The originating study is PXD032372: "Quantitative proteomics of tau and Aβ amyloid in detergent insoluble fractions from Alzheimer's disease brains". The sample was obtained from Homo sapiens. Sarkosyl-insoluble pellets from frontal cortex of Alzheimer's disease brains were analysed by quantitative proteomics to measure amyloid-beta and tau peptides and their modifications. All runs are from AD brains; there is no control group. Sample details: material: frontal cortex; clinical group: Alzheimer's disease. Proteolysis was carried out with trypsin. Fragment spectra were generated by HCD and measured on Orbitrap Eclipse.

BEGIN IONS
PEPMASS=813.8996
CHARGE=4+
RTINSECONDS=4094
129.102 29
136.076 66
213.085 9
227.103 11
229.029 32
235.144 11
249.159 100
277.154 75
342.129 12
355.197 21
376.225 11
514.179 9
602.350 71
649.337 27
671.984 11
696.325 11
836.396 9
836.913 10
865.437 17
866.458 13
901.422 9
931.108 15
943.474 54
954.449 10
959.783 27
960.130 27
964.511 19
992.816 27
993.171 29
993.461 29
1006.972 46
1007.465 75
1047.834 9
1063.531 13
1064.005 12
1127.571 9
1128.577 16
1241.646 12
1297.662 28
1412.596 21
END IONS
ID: LYVSSSFTNKIPDEGDTTPEKPEDPSALSK - 90%
Modified residues: none
Calculated mass: 3251.5721 Da
Precursor mass error: -0.9 ppm
Explained intensity: 63%
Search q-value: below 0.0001
Protein match: Ras-specific guanine nucleotide-releasing factor 1 (RASGRF1, Q13972)
Organism: Homo sapiens
Peak assignments:
a2 249.159
b2 277.154
y6 602.350
immonium Y 136.076
y9 943.474
y19²⁺ 1006.972
y1-H2O 129.102
y12 1297.662
y12²⁺ 649.337
y28³⁺ 992.816
y27³⁺ 959.783
internal PEK 355.197
internal PDE 342.129
internal PEKPED 696.325
b3 376.225
internal PE 227.103
b10 1127.571
y16²⁺ 836.396
internal PDEGD 514.179
internal PD 213.085